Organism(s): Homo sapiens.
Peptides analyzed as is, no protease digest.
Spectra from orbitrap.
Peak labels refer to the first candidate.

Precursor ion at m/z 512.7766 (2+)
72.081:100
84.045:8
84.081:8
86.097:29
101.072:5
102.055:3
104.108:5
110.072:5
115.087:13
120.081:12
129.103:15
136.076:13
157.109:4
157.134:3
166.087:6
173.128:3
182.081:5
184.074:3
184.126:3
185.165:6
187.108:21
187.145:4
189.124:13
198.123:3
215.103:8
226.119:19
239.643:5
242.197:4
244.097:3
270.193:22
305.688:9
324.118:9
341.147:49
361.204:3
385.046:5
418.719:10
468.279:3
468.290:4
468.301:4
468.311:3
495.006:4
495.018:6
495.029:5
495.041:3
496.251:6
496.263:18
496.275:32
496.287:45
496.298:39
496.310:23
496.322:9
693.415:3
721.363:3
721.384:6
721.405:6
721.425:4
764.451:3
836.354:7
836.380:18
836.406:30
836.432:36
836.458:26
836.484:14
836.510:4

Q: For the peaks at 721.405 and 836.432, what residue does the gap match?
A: The gap amounts to 115.027; the matching residue is aspartate (D) at residue mass 115.027.

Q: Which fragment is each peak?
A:
72.081  imm. V
84.045  imm. E-H2O
86.097  imm. L/I
101.072  imm. Q
102.055  imm. E
189.124  y2
239.643  b4-H2O^2
242.197  a2
270.193  b2
341.147  internal-PQD
361.204  b6^2
418.719  b7^2
496.287  b4
721.405  b6
836.432  b7

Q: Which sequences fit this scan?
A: {"RLPEPQDVA": "98%"}

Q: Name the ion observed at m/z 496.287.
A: At m/z 496.287 the ion is b4, which denotes the first 4 residues (RLPE), charge 1+.